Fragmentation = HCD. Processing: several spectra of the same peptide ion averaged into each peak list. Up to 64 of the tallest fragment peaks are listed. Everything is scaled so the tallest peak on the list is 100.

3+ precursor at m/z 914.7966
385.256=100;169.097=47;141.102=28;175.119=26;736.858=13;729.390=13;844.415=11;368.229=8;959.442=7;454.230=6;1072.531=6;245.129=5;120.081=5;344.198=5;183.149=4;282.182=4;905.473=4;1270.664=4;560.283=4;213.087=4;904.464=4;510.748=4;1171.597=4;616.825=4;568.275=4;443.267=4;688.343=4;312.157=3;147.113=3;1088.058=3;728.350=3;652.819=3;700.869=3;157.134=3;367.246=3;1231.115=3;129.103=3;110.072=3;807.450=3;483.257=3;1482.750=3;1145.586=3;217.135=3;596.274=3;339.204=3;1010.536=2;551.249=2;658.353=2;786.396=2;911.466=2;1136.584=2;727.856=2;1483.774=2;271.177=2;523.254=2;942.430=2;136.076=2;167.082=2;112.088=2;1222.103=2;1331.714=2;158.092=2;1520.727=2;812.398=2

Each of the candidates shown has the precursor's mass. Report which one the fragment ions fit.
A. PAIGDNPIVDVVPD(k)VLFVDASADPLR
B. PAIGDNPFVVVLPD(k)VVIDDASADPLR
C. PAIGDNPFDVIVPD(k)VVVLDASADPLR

Which one? B, PAIGDNPFVVVLPD(k)VVIDDASADPLR.

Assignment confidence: 0.99
Ion assignments: 112.088 immonium R-NH3 | 120.081 immonium F | 141.102 a(2) | 158.092 y(1)-NH3 | 169.097 b(2) | 175.119 y(1) | 213.087 int(DP) | 217.135 int(PF-CO) | 245.129 int(PF) | 271.177 y(2)-NH3 | 282.182 b(3) | 339.204 b(4) | 344.198 int(PFV) | 367.246 y(3)-H2O | 368.229 y(3)-NH3 | 385.256 y(3) | 443.267 int(PFVV) | 454.230 b(5) | 483.257 y(4)-NH3 | 551.249 b(6)-NH3 | 568.275 b(6) | 658.353 y(6) | 729.390 y(7) | 812.398 b(8) | 844.415 y(8) | 911.466 b(9) | 959.442 y(9) | 1010.536 b(10) | 1072.531 y(10) | 1088.058 y(20)++ | 1171.597 y(11) | 1222.103 y(23)-H2O++ | 1231.115 y(23)++ | 1270.664 y(12)